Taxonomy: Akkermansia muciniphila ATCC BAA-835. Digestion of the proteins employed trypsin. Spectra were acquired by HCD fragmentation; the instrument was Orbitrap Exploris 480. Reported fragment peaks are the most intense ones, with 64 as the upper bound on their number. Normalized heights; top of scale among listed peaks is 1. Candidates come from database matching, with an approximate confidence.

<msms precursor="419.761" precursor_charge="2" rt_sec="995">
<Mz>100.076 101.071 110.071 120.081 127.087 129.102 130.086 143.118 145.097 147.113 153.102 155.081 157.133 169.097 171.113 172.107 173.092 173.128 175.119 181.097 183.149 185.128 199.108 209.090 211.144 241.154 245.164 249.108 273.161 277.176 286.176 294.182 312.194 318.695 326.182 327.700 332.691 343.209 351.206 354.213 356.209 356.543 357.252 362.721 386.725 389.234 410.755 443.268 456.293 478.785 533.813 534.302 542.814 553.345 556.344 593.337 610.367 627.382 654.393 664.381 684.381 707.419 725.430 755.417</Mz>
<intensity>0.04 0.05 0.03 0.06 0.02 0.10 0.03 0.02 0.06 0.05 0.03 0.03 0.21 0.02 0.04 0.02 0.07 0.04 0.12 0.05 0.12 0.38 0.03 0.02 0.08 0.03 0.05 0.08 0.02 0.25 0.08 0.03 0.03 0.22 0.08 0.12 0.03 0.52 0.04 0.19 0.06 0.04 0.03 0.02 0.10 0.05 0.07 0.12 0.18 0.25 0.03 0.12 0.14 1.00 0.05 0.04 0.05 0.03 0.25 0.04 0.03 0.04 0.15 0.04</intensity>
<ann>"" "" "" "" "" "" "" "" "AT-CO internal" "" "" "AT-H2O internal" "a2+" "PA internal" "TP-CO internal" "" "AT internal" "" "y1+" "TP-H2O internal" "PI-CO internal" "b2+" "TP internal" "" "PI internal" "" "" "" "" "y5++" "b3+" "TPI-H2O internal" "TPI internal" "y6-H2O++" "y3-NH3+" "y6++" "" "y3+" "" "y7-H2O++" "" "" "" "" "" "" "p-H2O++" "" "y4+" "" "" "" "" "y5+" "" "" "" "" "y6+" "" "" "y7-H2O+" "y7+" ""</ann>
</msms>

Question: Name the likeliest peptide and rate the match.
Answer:
1) LATPIPAR (confidence 99%)

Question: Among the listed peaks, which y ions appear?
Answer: y1, y3, y4, y5, y6 and y7.